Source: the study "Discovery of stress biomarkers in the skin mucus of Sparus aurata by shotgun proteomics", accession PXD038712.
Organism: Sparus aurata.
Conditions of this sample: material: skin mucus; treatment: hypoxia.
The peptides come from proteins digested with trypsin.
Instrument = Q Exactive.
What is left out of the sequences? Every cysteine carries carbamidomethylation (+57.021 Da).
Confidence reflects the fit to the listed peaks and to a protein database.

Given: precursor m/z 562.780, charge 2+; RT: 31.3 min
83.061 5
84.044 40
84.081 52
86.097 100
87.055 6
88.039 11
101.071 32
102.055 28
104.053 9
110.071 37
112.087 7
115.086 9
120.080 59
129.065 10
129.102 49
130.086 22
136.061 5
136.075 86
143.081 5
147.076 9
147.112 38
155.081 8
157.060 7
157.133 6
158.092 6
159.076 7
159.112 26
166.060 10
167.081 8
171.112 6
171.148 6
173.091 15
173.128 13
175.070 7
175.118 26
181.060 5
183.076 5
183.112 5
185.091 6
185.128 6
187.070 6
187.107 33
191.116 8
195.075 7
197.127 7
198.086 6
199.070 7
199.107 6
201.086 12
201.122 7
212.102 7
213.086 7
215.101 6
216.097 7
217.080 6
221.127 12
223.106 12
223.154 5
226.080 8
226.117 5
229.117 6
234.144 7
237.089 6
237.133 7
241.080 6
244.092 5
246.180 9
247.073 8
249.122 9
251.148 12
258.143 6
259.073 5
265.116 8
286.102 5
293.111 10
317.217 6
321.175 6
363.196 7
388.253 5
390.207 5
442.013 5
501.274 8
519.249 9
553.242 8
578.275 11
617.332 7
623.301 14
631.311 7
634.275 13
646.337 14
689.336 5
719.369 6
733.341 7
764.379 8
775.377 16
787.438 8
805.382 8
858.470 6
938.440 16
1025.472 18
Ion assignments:
y1 +K	147.112
y2 +V	246.180
y3 +A	317.217
y4 +A	388.253
y6 +EE	646.337
y7 +E	775.377
y8 +Y	938.440
y9 +S	1025.472
b2 +VS	187.107
y1-H2O	129.102
y1-NH3	130.086
a2	159.112
imm. E-H2O	84.044
imm. K-NH3	84.081
imm. E	102.055
imm. Y	136.075
Ranked matches:
1. VSYEEEAAVK (99%)
Formula: C49H77N11O19 | Theoretical neutral mass: 1123.5397 Da | Bond coverage: 8 of 9 | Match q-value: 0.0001 | Organism: Sparus aurata | Residues whose order the peaks leave open: none